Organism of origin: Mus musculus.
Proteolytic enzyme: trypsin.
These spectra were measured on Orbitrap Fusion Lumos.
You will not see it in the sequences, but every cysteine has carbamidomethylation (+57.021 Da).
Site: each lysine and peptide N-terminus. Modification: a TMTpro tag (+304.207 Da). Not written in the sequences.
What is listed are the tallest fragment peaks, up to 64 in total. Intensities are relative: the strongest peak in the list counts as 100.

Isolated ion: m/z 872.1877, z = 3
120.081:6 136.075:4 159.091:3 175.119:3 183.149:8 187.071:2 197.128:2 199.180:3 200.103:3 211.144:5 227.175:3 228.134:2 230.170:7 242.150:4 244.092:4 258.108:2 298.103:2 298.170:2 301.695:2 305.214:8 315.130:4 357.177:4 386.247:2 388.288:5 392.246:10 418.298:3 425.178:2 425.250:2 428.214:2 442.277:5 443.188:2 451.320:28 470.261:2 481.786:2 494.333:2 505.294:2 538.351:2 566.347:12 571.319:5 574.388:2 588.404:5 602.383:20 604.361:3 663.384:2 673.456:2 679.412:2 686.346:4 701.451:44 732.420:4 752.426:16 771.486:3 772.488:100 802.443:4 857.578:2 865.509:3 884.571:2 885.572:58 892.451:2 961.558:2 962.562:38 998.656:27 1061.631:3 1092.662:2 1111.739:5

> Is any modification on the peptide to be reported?
None to report.

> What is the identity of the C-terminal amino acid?
Lysine, i.e. K.

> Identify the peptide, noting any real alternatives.
#1 SPLVAIIIQDAQVPLWDK (99%)

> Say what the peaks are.
159.091 immonium W; 183.149 internal PL-CO; 187.071 internal DA; 197.128 internal VP; 199.180 internal II-CO; 200.103 internal AQ; 211.144 internal PL; 227.175 internal II; 228.134 internal QV; 242.150 internal IQ; 244.092 internal QD; 305.214 intact tag; 315.130 internal QDA; 357.177 internal IQD; 392.246 b1; 428.214 internal IQDA; 443.188 internal QDAQ; 451.320 y1; 470.261 internal IIQD; 481.786 y5(2+); 494.333 internal PLVAI; 566.347 y2; 574.388 a3; 602.383 b3; 673.456 a4; 701.451 b4; 752.426 y3; 772.488 b5; 857.578 a6; 865.509 y4; 885.572 b6; 962.562 y5; 998.656 b7; 1061.631 y6; 1111.739 b8

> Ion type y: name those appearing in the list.
y1, y2, y3, y4, y5 and y6.

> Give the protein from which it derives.
Interleukin-4 receptor subunit alpha (Il4r, P16382), residues 273 to 290 (other genes whose proteins hold it: 1).